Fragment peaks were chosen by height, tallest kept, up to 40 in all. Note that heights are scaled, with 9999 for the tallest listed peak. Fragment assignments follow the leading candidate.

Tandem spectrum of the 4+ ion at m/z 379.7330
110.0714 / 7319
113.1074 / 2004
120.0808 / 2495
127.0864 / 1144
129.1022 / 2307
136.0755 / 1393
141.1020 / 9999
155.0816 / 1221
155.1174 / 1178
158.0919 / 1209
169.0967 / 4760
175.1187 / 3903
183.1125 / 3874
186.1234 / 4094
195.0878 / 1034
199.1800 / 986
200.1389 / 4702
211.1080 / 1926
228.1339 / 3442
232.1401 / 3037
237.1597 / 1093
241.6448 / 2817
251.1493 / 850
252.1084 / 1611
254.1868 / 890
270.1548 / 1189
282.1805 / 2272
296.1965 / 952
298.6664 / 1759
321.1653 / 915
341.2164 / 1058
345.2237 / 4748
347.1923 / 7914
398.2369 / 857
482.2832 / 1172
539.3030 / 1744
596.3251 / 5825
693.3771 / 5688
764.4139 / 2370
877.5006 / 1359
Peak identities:
141.1020,int(AP-CO)
347.1923,y7^2
110.0714,immonium H
596.3251,y6
693.3771,y7
169.0967,int(AP)
345.2237,y3
200.1389,a2
175.1187,y1
228.1339,b2
232.1401,y2
241.6448,y4^2
764.4139,y8
282.1805,int(LAP)
211.1080,b2-NH3
298.6664,y6^2
539.3030,y5
252.1084,int(GGH)
877.5006,y9
155.0816,int(PG)
158.0919,y1-NH3
270.1548,y5^2
482.2832,y4
127.0864,int(PG-CO)
341.2164,b3
195.0878,int(GH)
251.1493,int(HL)
Plausible peptides:
* LNLLK[Carbamidomethyl]LAPGGHLGR | 0.65
* another sequence or form | 0.35
Measured neutral mass: 1514.903 Da

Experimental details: The enzyme used for digestion was trypsin. Fragmentation by HCD.